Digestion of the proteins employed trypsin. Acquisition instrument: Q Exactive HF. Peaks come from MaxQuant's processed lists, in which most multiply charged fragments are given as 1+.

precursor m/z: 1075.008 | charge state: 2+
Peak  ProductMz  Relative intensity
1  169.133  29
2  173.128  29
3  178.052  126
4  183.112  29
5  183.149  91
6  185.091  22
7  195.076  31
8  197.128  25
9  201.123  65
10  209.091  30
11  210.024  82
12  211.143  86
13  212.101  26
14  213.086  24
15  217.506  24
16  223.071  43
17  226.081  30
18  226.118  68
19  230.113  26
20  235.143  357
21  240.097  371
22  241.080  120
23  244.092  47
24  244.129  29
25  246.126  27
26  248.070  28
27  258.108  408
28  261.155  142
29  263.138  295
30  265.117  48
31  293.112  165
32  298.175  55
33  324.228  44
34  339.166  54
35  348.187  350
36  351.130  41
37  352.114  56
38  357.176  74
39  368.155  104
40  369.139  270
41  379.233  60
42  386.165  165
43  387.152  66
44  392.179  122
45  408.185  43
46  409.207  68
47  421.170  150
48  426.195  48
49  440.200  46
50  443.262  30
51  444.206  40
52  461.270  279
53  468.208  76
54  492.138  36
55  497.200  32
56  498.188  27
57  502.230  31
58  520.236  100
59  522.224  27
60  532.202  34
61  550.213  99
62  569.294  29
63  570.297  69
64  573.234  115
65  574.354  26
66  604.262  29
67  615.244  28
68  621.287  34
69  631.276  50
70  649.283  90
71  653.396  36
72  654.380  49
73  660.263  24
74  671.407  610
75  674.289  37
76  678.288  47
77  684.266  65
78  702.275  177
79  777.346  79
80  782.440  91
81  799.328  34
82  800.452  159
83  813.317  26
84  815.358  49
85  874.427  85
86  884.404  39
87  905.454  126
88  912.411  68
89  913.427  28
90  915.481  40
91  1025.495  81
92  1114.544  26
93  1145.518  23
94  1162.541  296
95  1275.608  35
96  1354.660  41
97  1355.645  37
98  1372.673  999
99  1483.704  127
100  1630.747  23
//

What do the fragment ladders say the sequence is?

Precursor at m/z 1075.008 and 2+, hence neutral mass 2148.001 Da.

From a start of water plus a proton (19.018), the y ions read from the C-terminal end:
y2 261.155: +242.137 = a gap, perhaps E + L/I, or K + N
y3 348.187: +87.032 = S
y4 461.270: +113.083 = L/I
y5 574.354: +113.084 = L/I
y6 671.407: +97.053 = P
y7 800.452: +129.045 = E
y8 915.481: +115.029 = D
y10 1162.541: +247.060 = a gap, perhaps C(+57.02) + S
y11 1275.608: +113.067 = L/I
y12 1372.673: +97.065 = P
Step from the last y ion to MH+: 776.34 = a gap, not read here

b-ion series, N-terminus onward, starting at 1.007 (a proton):
b2 263.138: +262.131 = a gap, perhaps V + Y
b3 392.179: +129.041 = E
b4 520.236: +128.057 = Q
b5 649.283: +129.047 = E
b6 777.346: +128.063 = Q

From these steps alone: [gap 262.131]EQEQPL[gap 247.060]DEPLLS[gap 242.137]. Leu and Ile weigh the same, so both are written L.

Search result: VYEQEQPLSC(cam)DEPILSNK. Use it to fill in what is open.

262.131: VY, 262.132 by calculation
247.060: SC(cam), 247.063 by calculation
242.137: NK, 242.138 by calculation
The peptide's calculated mass is 2148.005 Da.

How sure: 0.99
Explained peaks: 173.128 [internal LS-28]; 183.112 [internal LS-18]; 183.149 [internal PL-28]; 201.123 [internal LS]; 211.143 [internal PL]; 226.118 [internal QP]; 230.113 [internal EQ-28]; 235.143 [a2]; 240.097 [internal EQ-18]; 244.129 [y2-17]; 248.070 [internal SC(cam)]; 258.108 [internal EQ]; 261.155 [y2]; 263.138 [b2]; 265.117 [internal YE-28]; 293.112 [internal YE]; 298.175 [internal PLS]; 324.228 [internal PIL]; 348.187 [y3]; 368.155 [internal QEQ-18]; 369.139 [internal EQE-18]; 386.165 [internal QEQ]; 387.152 [internal EQE]; 392.179 [b3]; 421.170 [internal YEQ]; 443.262 [y4-18]; 461.270 [y4]; 492.138 [internal SC(cam)DE]; 502.230 [b4-18]; 520.236 [b4]; 550.213 [internal YEQE]; 573.234 [internal PLSC(cam)D]; 574.354 [y5]; 621.287 [a5]; 631.276 [b5-18]; 649.283 [b5]; 653.396 [y6-18]; 654.380 [y6-17]; 671.407 [y6]; 702.275 [internal PLSC(cam)DE]; 777.346 [b6]; 782.440 [y7-18]; 800.452 [y7]; 915.481 [y8]; 1145.518 [y10-17]; 1162.541 [y10]; 1275.608 [y11]; 1354.660 [y12-18]; 1355.645 [y12-17]; 1372.673 [y12]; 1483.704 [y13-17]